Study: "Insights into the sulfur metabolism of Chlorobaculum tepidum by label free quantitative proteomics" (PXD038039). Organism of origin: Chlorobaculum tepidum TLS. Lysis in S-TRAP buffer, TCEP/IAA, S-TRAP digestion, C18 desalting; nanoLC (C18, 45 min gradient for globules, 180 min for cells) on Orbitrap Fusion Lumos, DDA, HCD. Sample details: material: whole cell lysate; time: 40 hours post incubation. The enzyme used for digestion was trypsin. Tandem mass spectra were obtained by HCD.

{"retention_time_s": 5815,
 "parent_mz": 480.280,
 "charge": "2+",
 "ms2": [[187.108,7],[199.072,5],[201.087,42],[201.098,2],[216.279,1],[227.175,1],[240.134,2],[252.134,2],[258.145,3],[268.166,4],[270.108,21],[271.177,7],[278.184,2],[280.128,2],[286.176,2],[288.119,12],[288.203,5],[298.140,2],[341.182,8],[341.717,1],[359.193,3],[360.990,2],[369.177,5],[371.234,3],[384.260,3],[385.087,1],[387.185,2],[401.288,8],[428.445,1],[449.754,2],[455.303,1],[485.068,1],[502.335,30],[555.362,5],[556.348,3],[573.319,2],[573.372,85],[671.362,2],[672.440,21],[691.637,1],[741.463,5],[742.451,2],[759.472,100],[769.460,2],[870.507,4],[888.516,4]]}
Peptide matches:
1. AESVATLLR - 0.99
Modifications: none
Monoisotopic mass: 958.5447 Da
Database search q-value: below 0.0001
Organism: Chlorobaculum tepidum
Order not shown by the fragments: L8-R9
Peak labels: internal SV at 187.108; b2 at 201.087; internal LL at 227.175; internal SVA-H2O at 240.134; internal SVA at 258.145; internal ATL-H2O at 268.166; b3-H2O at 270.108; y2-NH3 at 271.177; y5-H2O++ at 278.184; internal ATL at 286.176; b3 at 288.119; y2 at 288.203; a4 at 359.193; b4-H2O at 369.177; y7-H2O++ at 371.234; y3-NH3 at 384.260; b4 at 387.185; y3 at 401.288; y4 at 502.335; y5-H2O at 555.362; y5-NH3 at 556.348; y5 at 573.372; y6 at 672.440; y7-H2O at 741.463; y7-NH3 at 742.451; y7 at 759.472; y8-H2O at 870.507; y8 at 888.516